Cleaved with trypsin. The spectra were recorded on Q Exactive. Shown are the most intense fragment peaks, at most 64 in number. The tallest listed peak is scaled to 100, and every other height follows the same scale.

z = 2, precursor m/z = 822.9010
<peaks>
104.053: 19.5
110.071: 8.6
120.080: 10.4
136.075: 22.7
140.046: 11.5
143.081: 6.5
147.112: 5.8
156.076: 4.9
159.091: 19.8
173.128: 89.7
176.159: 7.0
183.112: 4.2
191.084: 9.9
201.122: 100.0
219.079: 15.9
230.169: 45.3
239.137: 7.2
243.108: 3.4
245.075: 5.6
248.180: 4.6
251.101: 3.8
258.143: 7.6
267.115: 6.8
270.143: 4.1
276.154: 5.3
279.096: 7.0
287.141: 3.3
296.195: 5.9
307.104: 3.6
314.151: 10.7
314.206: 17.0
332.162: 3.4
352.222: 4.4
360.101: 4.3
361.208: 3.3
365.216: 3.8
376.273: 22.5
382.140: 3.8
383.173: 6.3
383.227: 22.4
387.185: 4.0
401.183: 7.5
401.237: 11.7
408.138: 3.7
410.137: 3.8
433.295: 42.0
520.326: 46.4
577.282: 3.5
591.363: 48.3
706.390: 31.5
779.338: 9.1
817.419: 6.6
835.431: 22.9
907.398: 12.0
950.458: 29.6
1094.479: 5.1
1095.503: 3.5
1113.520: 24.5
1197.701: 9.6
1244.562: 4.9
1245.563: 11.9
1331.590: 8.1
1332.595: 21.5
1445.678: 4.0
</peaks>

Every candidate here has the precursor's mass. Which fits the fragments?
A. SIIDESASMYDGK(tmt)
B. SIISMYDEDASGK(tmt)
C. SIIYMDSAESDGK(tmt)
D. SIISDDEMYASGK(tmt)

The answer is SIISMYDEDASGK(tmt), option B. Series b and y, matched ions: 5 for A, 13 for B, 6 for C and 9 for D.

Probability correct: 0.99
Fragment assignments: {"104.053": "imm(M)", "136.075": "imm(Y)", "173.128": "a(2)", "183.112": "b(2)-H2O", "191.084": "int SM-CO", "201.122": "b(2)", "219.079": "int SM", "230.169": "tag ion", "245.075": "int DE", "251.101": "int YD-CO", "279.096": "int YD", "296.195": "b(3)-H2O", "314.151": "int ISM-H2O", "314.206": "b(3)", "332.162": "int ISM", "360.101": "int DED", "376.273": "y(1)", "382.140": "int SMY", "383.227": "b(4)-H2O", "401.237": "b(4)", "408.138": "int YDE", "410.137": "int MYD", "433.295": "y(2)", "520.326": "y(3)", "591.363": "y(4)", "706.390": "y(5)", "817.419": "y(6)-H2O", "835.431": "y(6)", "950.458": "y(7)", "1095.503": "y(8)-H2O", "1113.520": "y(8)", "1244.562": "y(9)", "1331.590": "y(10)"}